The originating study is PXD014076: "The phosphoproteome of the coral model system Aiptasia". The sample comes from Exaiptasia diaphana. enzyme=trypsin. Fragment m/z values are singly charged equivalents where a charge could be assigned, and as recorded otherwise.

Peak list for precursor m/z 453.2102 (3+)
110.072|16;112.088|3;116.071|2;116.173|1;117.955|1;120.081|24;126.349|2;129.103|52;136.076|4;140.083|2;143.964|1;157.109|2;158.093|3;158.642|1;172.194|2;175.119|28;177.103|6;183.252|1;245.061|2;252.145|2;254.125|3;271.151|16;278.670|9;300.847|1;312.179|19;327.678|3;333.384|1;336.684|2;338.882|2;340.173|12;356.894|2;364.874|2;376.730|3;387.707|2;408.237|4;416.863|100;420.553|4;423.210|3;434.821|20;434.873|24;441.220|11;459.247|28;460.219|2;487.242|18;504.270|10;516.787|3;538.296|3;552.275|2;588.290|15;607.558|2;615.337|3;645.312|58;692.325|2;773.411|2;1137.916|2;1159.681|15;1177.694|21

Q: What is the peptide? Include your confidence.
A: RNS[Phospho]FKGFEHR (firm)

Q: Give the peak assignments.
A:
* 110.07 = immonium H
* 112.09 = immonium R-NH3
* 120.08 = immonium F
* 157.11 = y1-H2O
* 158.09 = y1-NH3
* 175.12 = y1
* 254.13 = b2-NH3
* 271.15 = b2
* 312.18 = y2
* 336.68 = b6-H3PO4²⁺
* 340.17 = b3-H3PO4
* 420.55 = precursor-H3PO4³⁺
* 423.21 = y3-H2O
* 441.22 = y3
* 487.24 = b4-H3PO4
* 552.28 = y9-H3PO4²⁺
* 588.29 = y4
* 615.34 = b5-H3PO4
* 645.31 = y5
* 773.41 = y6

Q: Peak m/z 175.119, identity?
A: The signal at m/z 175.119 is annotated y1: the last residue (R), charge 1+.

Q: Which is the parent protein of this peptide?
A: CID domain-containing protein (A0A913XGZ1), residues 1143 to 1152.

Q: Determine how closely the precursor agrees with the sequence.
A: Against the calculated m/z of 453.2102, the error is 0.0 ppm.